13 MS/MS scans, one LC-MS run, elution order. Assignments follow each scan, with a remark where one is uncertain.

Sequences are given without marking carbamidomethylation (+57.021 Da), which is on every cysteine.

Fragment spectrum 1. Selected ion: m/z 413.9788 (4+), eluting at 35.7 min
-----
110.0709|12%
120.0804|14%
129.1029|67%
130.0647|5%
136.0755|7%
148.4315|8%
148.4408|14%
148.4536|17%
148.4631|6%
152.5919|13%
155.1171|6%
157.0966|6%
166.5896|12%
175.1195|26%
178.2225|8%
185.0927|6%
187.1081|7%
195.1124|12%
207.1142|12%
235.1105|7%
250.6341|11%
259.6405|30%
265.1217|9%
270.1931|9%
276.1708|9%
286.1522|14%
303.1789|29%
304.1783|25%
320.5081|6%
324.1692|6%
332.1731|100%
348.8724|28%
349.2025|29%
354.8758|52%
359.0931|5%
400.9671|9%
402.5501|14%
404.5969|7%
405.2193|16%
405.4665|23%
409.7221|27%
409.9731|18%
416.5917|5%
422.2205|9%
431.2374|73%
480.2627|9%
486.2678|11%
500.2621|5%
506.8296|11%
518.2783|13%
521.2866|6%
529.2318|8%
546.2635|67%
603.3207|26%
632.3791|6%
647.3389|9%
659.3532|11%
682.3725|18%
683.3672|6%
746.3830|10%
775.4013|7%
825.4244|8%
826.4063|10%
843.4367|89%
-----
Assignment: (+26)-KGHVSFKPSLDQQR - 0.80; something unlisted - 0.20
Peak labels:
- 110.0709: imm(H)
- 120.0804: imm(F)
- 155.1171: b1
- 157.0966: PS-CO internal
- 166.5896: b3-NH3²⁺
- 175.1195: y1
- 185.0927: PS internal
- 187.1081: VS internal
- 195.1124: b2-NH3
- 207.1142: SF-CO internal
- 235.1105: SF internal
- 259.6405: b5-NH3²⁺
- 265.1217: y4-NH3²⁺
- 276.1708: FK internal
- 286.1522: y2-NH3
- 303.1789: y2
- 324.1692: HVS internal
- 332.1731: b3-NH3
- 349.2025: b3
- 402.5501: y10³⁺
- 409.7221: precursor-NH3⁴⁺
- 409.9731: precursor-NH3⁴⁺ 13C
- 422.2205: y7²⁺
- 431.2374: y3
- 486.2678: y8²⁺
- 500.2621: y13³⁺
- 518.2783: b5-NH3
- 529.2318: y4-NH3
- 546.2635: y4
- 603.3207: y10²⁺
- 659.3532: y5
- 682.3725: b6
- 746.3830: y6
- 825.4244: y7-H2O
- 826.4063: y7-NH3
- 843.4367: y7

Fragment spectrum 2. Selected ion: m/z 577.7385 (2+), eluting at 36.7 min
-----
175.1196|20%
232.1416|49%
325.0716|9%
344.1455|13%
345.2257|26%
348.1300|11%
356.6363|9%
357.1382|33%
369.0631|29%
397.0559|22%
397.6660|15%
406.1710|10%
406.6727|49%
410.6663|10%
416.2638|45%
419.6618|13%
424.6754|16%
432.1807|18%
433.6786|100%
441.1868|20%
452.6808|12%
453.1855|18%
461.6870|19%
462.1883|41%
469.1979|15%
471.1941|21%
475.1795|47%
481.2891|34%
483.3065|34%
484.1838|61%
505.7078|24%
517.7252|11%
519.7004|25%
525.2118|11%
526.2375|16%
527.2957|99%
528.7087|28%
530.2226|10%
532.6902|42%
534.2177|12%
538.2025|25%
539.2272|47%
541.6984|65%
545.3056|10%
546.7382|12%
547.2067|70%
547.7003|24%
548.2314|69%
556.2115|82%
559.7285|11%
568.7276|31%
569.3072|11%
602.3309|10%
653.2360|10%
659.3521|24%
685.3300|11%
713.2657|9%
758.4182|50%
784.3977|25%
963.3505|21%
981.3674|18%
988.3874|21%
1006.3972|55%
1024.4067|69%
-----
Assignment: VDEVGGEALGR with an iron(III) ion in place of three protons (+52.911 Da); the site is not settled - 0.90
Peak labels:
- 175.1196: y1
- 232.1416: y2
- 345.2257: y3
- 369.0631: a3
- 397.0559: b3
- 416.2638: y4
- 461.6870: y9-H2O²⁺
- 527.2957: y5-H2O
- 545.3056: y5
- 568.7276: precursor-H2O²⁺
- 602.3309: y6
- 659.3521: y7
- 758.4182: y8

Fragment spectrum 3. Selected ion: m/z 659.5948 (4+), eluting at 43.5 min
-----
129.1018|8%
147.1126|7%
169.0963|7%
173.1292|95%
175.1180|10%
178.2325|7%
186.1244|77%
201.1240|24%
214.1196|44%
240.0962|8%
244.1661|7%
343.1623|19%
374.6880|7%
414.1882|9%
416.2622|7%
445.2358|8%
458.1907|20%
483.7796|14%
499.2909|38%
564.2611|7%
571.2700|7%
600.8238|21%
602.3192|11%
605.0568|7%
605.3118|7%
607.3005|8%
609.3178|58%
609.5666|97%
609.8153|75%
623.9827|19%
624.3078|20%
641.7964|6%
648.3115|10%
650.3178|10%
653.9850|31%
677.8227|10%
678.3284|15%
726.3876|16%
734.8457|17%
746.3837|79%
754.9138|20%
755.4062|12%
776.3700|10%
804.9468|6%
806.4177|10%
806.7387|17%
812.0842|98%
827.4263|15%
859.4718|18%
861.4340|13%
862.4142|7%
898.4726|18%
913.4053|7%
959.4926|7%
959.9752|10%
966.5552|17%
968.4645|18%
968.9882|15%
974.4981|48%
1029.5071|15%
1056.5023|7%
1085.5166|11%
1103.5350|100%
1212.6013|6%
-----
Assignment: TVPERFHCVGGSVQNPEKIPPTGK with an M+1 precursor - 0.80; something unlisted - 0.20
Peak labels:
- 129.1018: y1-H2O
- 147.1126: y1
- 173.1292: a2
- 186.1244: y2-H2O
- 201.1240: b2
- 214.1196: VGG internal
- 343.1623: b8³⁺
- 483.7796: y9²⁺
- 499.2909: y5
- 726.3876: y14²⁺
- 746.3837: y15-NH3²⁺
- 754.9138: y15²⁺
- 812.0842: y22³⁺
- 966.5552: y9

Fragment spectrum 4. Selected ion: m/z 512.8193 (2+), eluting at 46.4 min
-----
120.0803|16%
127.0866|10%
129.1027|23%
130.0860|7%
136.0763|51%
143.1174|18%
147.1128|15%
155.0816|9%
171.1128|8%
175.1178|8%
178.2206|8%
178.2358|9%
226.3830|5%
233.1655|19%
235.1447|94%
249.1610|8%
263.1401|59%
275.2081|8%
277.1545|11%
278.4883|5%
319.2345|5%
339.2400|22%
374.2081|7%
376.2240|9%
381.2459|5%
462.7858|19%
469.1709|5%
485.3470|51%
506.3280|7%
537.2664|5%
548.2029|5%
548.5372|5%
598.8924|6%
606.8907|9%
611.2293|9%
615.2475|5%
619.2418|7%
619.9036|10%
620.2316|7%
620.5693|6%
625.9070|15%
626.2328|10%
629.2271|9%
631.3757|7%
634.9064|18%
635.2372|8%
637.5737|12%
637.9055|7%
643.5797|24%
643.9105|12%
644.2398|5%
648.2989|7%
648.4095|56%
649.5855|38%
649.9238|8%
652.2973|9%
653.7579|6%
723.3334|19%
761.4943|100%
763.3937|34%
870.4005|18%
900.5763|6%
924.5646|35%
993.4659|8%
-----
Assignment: VYIYPLKK with an M+1 precursor - 0.99
Peak labels:
- 129.1027: y1-H2O
- 130.0860: y1-NH3
- 136.0763: imm(Y)
- 147.1128: y1
- 235.1447: a2
- 249.1610: YI-CO internal
- 263.1401: b2
- 275.2081: y2
- 277.1545: YI internal
- 339.2400: PLK internal
- 374.2081: IYP internal
- 376.2240: b3
- 381.2459: y6²⁺
- 462.7858: y7²⁺
- 485.3470: y4
- 631.3757: y5-NH3
- 648.4095: y5
- 761.4943: y6
- 924.5646: y7

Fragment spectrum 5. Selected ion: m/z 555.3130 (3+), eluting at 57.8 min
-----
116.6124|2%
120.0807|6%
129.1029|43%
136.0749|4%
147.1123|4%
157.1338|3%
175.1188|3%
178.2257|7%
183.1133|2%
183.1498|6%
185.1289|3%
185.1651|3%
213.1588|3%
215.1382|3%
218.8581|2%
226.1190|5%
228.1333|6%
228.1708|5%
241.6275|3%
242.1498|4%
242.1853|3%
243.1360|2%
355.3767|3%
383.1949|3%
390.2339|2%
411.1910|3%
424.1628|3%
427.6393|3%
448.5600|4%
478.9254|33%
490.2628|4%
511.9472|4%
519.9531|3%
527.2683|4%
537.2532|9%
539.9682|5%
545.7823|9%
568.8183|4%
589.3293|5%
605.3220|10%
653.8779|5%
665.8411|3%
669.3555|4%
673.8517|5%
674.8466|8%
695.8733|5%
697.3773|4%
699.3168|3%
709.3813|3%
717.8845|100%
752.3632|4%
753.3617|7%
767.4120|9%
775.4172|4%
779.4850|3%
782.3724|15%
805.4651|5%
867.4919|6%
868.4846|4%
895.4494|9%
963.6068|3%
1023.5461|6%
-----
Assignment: LNEAVIKLPNSSSYK with an M+1 precursor - 0.90
Peak labels:
- 129.1029: y1-H2O
- 136.0749: imm(Y)
- 147.1123: y1
- 228.1333: b2
- 411.1910: b4-NH3
- 568.8183: y10²⁺
- 653.8779: y12²⁺
- 709.3813: y13-H2O²⁺
- 775.4172: y14²⁺
- 782.3724: y7
- 895.4494: y8
- 1023.5461: y9

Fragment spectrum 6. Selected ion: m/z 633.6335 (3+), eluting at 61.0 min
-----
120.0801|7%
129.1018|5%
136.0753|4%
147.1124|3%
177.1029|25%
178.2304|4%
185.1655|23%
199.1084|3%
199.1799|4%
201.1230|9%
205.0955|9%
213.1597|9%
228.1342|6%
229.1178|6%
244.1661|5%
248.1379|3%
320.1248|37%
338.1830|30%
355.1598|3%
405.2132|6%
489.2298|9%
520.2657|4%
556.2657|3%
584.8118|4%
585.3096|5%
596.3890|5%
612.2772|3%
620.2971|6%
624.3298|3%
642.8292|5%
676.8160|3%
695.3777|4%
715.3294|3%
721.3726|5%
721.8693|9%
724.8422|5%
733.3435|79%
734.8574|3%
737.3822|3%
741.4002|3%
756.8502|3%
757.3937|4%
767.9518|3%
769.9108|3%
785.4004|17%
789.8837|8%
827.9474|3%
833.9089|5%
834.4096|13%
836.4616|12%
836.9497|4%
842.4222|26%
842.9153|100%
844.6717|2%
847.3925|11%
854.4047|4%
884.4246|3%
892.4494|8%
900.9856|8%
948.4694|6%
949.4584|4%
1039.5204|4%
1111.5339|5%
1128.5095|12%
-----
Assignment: GFDLPEQEQCLKDYR with an M+1 precursor - 0.99
Peak labels:
- 120.0801: imm(F)
- 136.0753: imm(Y)
- 177.1029: a2
- 205.0955: b2
- 320.1248: b3
- 338.1830: y2
- 355.1598: PEQ internal
- 556.2657: y8²⁺
- 620.2971: y9²⁺
- 733.3435: y11²⁺
- 789.8837: y12²⁺
- 847.3925: y13²⁺
- 854.4047: y6
- 1111.5339: y8

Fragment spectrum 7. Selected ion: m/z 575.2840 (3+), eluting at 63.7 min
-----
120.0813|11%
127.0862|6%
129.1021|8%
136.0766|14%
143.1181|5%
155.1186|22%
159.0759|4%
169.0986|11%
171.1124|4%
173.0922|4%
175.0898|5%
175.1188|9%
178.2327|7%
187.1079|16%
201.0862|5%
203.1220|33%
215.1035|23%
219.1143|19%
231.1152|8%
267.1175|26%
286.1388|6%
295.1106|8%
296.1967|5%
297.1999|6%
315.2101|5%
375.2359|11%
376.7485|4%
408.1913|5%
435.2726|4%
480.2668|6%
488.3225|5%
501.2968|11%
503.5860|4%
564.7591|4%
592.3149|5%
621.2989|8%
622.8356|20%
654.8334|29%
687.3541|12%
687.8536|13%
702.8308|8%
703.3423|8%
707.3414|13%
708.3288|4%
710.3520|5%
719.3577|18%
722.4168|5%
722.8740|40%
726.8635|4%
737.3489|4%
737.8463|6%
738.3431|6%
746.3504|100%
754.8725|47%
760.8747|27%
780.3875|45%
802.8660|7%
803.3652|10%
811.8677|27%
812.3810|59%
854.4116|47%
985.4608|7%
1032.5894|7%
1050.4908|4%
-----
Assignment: VDAECM(ox)PVVRDFLR with an M+1 precursor - 0.99
Peak labels:
- 120.0813: imm(F)
- 175.1188: y1
- 187.1079: a2
- 215.1035: b2
- 286.1388: b3
- 296.1967: PVV internal
- 435.2726: y3
- 501.2968: y8²⁺
- 503.5860: y12³⁺
- 622.8356: y10-CH4SO²⁺
- 654.8334: y10²⁺
- 687.3541: y11-CH4SO²⁺
- 687.8536: y11-CH4SO²⁺ 13C
- 710.3520: y11-H2O²⁺
- 719.3577: y11²⁺
- 722.8740: y12-CH4SO²⁺
- 746.3504: y12-NH3²⁺
- 754.8725: y12²⁺
- 780.3875: y13-CH4SO²⁺
- 803.3652: y13-H2O²⁺
- 812.3810: y13²⁺

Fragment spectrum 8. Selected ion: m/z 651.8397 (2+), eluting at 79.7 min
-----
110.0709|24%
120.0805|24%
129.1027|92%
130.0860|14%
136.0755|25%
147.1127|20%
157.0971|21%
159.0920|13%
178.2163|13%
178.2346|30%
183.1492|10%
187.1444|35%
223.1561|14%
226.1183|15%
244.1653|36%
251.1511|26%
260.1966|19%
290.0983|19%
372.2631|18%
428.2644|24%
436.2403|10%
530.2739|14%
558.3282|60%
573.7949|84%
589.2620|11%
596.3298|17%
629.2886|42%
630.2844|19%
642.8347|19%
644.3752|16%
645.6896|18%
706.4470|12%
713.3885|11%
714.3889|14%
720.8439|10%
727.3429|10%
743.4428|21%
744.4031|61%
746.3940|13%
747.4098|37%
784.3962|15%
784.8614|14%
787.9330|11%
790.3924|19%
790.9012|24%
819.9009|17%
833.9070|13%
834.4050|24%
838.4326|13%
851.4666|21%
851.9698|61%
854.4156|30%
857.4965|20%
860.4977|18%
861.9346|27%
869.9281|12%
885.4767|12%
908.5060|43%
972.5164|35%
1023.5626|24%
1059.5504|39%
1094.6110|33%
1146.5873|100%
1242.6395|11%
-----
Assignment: GVSSDLWGEKPK - 0.99
Peak labels:
- 129.1027: a2
- 130.0860: y1-NH3
- 147.1127: y1
- 157.0971: b2
- 159.0920: imm(W)
- 226.1183: b3-H2O
- 244.1653: y2
- 290.0983: SSD internal
- 372.2631: y3
- 530.2739: y9²⁺
- 558.3282: y5
- 573.7949: y10²⁺
- 642.8347: precursor-H2O²⁺
- 727.3429: b7-H2O
- 744.4031: y6
- 857.4965: y7
- 972.5164: y8
- 1059.5504: y9
- 1146.5873: y10

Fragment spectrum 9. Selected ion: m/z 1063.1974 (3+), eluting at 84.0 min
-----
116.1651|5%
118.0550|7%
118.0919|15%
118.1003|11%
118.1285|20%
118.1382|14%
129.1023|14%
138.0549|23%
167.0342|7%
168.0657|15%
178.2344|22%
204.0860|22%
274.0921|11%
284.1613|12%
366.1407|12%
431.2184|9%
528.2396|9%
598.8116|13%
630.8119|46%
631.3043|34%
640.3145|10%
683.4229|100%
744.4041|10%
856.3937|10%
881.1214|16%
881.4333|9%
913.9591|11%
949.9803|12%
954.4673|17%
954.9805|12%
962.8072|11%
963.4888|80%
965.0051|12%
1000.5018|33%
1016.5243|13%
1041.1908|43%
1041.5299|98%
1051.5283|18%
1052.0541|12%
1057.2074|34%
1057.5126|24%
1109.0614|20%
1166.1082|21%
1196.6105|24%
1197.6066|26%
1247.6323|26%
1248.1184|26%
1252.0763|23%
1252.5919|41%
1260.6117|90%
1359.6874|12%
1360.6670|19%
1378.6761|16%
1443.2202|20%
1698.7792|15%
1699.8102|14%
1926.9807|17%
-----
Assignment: TSLEDFYLDEERTVKVPM(ox)MSDPQAVLR with an M+2 precursor - 0.85; something unlisted - 0.15
Peak labels:
- 284.1613: b3-H2O
- 431.2184: b4
- 528.2396: b5-H2O
- 598.8116: y11-CH4SO²⁺
- 630.8119: y11²⁺
- 683.4229: y6
- 744.4041: y13²⁺
- 913.9591: b15²⁺
- 954.4673: b16-H2O²⁺
- 954.9805: b16-NH3²⁺
- 963.4888: b16²⁺
- 1016.5243: y9
- 1041.1908: precursor-CH4SO³⁺
- 1041.5299: precursor-CH4SO³⁺ 13C
- 1109.0614: y19²⁺
- 1196.6105: y11-CH4SO
- 1197.6066: y11-CH4SO 13C
- 1252.0763: b21²⁺
- 1260.6117: y11
- 1359.6874: y12
- 1698.7792: b14

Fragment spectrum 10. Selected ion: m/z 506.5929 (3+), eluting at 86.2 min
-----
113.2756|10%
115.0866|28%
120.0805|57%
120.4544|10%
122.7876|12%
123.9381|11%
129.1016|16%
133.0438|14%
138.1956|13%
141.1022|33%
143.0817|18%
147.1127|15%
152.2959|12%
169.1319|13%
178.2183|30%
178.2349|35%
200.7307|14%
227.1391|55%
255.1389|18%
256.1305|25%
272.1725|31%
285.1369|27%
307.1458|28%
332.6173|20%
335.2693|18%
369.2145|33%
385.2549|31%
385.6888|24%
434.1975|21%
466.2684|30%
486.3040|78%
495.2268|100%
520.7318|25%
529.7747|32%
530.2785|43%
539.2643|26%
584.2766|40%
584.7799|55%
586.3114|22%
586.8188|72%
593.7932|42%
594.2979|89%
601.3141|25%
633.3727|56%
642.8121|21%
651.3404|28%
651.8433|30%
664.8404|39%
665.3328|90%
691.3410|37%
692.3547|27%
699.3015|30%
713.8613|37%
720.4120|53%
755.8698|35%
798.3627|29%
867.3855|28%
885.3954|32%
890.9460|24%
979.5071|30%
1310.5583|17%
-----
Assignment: (+26)-DLFHCVSFTLPR - 0.55; something unlisted - 0.45
Peak labels:
- 120.0805: imm(F)
- 133.0438: imm(C(cam))
- 227.1391: a2
- 255.1389: b2
- 272.1725: y2
- 385.2549: y3
- 434.1975: b7-H2O²⁺
- 486.3040: y4
- 539.2643: b4
- 633.3727: y5
- 699.3015: b5
- 720.4120: y6
- 798.3627: b6
- 867.3855: b7-H2O
- 885.3954: b7
- 979.5071: y8

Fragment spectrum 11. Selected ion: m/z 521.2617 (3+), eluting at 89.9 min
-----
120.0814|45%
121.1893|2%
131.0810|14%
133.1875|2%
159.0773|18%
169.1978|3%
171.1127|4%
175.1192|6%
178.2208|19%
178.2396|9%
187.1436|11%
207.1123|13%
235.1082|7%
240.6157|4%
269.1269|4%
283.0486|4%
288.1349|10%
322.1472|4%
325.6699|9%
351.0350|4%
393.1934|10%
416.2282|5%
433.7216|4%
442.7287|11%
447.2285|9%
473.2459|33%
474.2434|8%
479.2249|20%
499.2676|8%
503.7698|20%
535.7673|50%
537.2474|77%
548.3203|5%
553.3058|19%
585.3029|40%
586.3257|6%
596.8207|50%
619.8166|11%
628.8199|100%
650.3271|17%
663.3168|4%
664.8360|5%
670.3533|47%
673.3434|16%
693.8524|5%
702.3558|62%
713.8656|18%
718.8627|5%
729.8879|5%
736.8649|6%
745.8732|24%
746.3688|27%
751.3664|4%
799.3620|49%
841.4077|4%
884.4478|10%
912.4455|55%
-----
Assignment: ASFSVLGDILGSAM(ox)R plus a sodium ion in place of a proton (+21.982 Da), site not determined - 0.90
Peak labels:
- 120.0814: imm(F)
- 131.0810: a2
- 159.0773: b2
- 171.1127: LG internal
- 175.1192: y1
- 207.1123: SF-CO internal
- 235.1082: SF internal
- 240.6157: y4²⁺
- 269.1269: y5²⁺
- 288.1349: b3-H2O
- 325.6699: y6²⁺
- 393.1934: y3
- 416.2282: y4-CH4SO
- 447.2285: y9-CH4SO²⁺
- 473.2459: y5-CH4SO
- 479.2249: y9²⁺
- 503.7698: y10-CH4SO²⁺
- 535.7673: y10²⁺
- 537.2474: y5
- 553.3058: y11-CH4SO²⁺
- 585.3029: y11²⁺
- 596.8207: y12-CH4SO²⁺
- 619.8166: y12-H2O²⁺
- 628.8199: y12²⁺
- 650.3271: y6
- 670.3533: y13-CH4SO²⁺
- 702.3558: y13²⁺
- 713.8656: y14-CH4SO²⁺
- 736.8649: y14-H2O²⁺
- 745.8732: y14²⁺
- 746.3688: y14²⁺ 13C
- 799.3620: b8
- 884.4478: a9
- 912.4455: b9

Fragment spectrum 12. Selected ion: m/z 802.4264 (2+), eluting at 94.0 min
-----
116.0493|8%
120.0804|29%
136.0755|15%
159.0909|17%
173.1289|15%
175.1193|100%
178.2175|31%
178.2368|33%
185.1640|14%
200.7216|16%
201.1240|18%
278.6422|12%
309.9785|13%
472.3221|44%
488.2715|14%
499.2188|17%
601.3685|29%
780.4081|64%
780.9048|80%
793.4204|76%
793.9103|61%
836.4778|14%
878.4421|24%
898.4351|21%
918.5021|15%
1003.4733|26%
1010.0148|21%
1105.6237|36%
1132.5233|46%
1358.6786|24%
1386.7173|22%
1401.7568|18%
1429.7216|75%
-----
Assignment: VTFELVYEELLAR with a sodium ion in place of a proton (+21.982 Da); the site is not settled - 0.90
Peak labels:
- 120.0804: imm(F)
- 136.0755: imm(Y)
- 173.1289: a2
- 175.1193: y1
- 201.1240: b2
- 472.3221: y4
- 499.2188: b4
- 601.3685: y5
- 793.4204: precursor-H2O²⁺
- 793.9103: precursor-NH3²⁺
- 1003.4733: b8
- 1105.6237: y9
- 1132.5233: b9
- 1358.6786: b11
- 1429.7216: b12

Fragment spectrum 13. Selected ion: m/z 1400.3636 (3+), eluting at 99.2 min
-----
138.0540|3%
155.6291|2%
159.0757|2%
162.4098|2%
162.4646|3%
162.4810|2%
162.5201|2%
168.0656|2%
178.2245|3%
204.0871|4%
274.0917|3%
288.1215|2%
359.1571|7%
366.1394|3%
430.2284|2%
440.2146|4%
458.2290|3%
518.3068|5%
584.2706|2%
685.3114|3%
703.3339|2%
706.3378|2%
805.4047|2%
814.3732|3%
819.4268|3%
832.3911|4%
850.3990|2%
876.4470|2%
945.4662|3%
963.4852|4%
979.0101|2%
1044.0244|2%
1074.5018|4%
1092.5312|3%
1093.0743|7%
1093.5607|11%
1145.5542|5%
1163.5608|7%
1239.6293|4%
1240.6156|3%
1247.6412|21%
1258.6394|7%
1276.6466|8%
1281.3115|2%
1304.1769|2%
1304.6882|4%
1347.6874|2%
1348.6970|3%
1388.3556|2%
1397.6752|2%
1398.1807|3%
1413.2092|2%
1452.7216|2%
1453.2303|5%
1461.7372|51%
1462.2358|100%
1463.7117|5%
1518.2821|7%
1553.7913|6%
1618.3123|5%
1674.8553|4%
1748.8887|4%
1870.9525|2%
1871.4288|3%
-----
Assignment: GTEAVGSTFLEAIPMSLPPDVEFNRPFLCILYDRNTK with an M+1 precursor - 0.90
Peak labels:
- 159.0757: b2
- 288.1215: b3
- 359.1571: b4
- 430.2284: a5
- 440.2146: b5-H2O
- 458.2290: b5
- 518.3068: y4
- 584.2706: b7-H2O
- 685.3114: b8-H2O
- 703.3339: b8
- 832.3911: b9-H2O
- 850.3990: b9
- 945.4662: b10-H2O
- 963.4852: b10
- 979.0101: y15²⁺
- 1074.5018: b11-H2O
- 1092.5312: b11
- 1093.0743: y17²⁺
- 1145.5542: b12-H2O
- 1163.5608: b12
- 1247.6412: y20²⁺
- 1258.6394: b13-H2O
- 1276.6466: b13
- 1304.1769: y21²⁺
- 1304.6882: y21²⁺ 13C
- 1347.6874: y22²⁺
- 1413.2092: y23²⁺
- 1452.7216: y24-H2O²⁺
- 1453.2303: y24-NH3²⁺
- 1461.7372: y24²⁺
- 1462.2358: y24²⁺ 13C
- 1518.2821: y25²⁺
- 1553.7913: y26²⁺
- 1618.3123: y27²⁺
- 1674.8553: y28²⁺
- 1870.9525: y32²⁺

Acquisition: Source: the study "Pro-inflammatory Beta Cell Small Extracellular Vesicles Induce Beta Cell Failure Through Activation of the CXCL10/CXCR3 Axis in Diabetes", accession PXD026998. Material from Mus musculus was analysed. Sample conditions: strain: MIN6; material: small extracellular vesicles from beta cells; treatment: pro-inflammatory cytokines. Proteins were digested with trypsin. For these measurements the instrument was Orbitrap Fusion Lumos and fragmentation was done by HCD.